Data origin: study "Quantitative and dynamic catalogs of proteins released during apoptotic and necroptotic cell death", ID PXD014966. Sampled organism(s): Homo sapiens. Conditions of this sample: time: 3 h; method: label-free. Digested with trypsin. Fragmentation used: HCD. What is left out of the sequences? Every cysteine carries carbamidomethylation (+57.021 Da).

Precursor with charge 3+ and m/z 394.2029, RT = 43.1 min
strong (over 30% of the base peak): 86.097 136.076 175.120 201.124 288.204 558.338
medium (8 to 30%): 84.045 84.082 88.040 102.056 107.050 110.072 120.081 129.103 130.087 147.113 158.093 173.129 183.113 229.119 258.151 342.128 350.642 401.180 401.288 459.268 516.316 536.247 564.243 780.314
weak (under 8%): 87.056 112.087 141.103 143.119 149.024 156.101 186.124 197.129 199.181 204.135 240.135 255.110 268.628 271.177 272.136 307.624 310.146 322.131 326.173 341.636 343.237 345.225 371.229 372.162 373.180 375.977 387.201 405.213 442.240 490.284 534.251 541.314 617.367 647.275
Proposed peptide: DREYTDIIR
Estimated probability: 99%
Modified residues: none
Formula: C50H81N15O18
Calculated mass: 1179.5884 Da
Mass error: -1.3 ppm
Intensity explained: 58%
Cleavages seen: 7 of 8
Source protein: Ubiquitin-conjugating enzyme E2 R1 (CDC34, P49427)
Position in protein: 158-166
Species: Homo sapiens
Peak labels:
* 175.120 = y1
* 288.204 = y2
* 401.288 = y3
* 516.316 = y4
* 617.367 = y5
* 272.136 = b2
* 401.180 = b3
* 564.243 = b4
* 780.314 = b6
* 158.093 = y1-NH3
* 271.177 = y2-NH3
* 255.110 = b2-NH3
* 647.275 = b5-H2O
* 88.040 = a1
* 536.247 = a4
* 201.124 = internal DI-CO
* 229.119 = internal DI
* 84.045 = E-H2O immonium
* 86.097 = L/I immonium
* 102.056 = E immonium
* 112.087 = R-NH3 immonium
* 136.076 = Y immonium